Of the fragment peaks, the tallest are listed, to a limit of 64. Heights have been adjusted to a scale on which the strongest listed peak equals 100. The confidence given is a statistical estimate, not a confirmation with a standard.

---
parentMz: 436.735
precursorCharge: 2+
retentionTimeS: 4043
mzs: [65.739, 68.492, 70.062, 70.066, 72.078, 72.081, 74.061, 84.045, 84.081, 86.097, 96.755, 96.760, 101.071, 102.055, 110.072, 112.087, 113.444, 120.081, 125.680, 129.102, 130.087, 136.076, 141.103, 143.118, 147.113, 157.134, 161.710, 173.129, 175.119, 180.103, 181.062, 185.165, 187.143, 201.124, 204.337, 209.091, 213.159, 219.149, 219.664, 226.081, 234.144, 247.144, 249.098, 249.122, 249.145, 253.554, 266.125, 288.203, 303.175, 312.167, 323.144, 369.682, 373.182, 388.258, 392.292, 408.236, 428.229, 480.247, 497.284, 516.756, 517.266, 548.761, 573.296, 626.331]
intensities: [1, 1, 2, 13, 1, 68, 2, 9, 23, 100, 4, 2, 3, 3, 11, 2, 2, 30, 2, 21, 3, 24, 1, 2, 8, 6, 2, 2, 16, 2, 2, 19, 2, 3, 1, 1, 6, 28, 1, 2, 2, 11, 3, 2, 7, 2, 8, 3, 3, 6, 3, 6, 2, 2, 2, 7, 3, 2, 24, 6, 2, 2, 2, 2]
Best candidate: VFEPPQR - leaning
Observed mass: 871.455 Da
Matched peaks: 70.066 is imm. P, 72.081 is imm. V, 84.045 is imm. E-H2O, 101.071 is imm. Q, 102.055 is imm. E, 112.087 is imm. R-NH3, 120.081 is imm. F, 175.119 is y(1), 219.149 is a(2), 247.144 is b(2), 249.145 is y(4)++, 303.175 is y(2), 497.284 is y(4), 626.331 is y(5)

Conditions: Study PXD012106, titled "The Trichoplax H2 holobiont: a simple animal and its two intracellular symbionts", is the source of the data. The sample comes from Trichoplax sp. H2. Metaproteomics of whole Trichoplax H2 animals hosting two intracellular bacterial symbionts. Pooled samples of 10 or 30 individuals were analysed to characterise symbiont physiology. No experimental contrast between conditions is designed. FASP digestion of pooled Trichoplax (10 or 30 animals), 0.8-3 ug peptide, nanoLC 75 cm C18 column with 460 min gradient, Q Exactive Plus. Conditions of this sample: material: whole animals. The digest was prepared with trypsin. Peptide fragmentation: HCD.